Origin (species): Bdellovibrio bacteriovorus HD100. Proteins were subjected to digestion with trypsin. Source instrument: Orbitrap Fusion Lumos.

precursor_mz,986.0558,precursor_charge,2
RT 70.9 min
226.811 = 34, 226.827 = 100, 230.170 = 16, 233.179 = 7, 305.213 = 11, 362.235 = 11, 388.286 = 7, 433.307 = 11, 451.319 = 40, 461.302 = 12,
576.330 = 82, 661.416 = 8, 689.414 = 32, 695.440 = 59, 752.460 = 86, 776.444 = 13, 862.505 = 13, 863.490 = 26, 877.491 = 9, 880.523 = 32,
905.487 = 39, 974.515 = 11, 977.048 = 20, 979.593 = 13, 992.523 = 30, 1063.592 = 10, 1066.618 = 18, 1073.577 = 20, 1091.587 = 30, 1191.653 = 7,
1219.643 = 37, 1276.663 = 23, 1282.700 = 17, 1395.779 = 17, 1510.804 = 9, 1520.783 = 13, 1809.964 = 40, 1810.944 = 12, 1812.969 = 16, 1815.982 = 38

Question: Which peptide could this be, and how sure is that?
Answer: (tmtpro)-GVDISESVQGPFK(tmtpro)
Conf.: 0.99
Could also be: none found

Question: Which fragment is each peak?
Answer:
305.213 → intact tag
362.235 → b1
433.307 → a2
451.319 → y1
461.302 → b2
576.330 → b3
661.416 → a4
689.414 → b4
695.440 → y3
752.460 → y4
776.444 → b5
863.490 → y5-NH3
877.491 → a6
880.523 → y5
905.487 → b6
974.515 → b7-H2O
977.048 → prec-H2O++
979.593 → y6
992.523 → b7
1063.592 → a8
1066.618 → y7
1073.577 → b8-H2O
1091.587 → b8
1191.653 → a9
1219.643 → b9
1276.663 → b10
1282.700 → y9
1395.779 → y10
1510.804 → y11
1520.783 → b12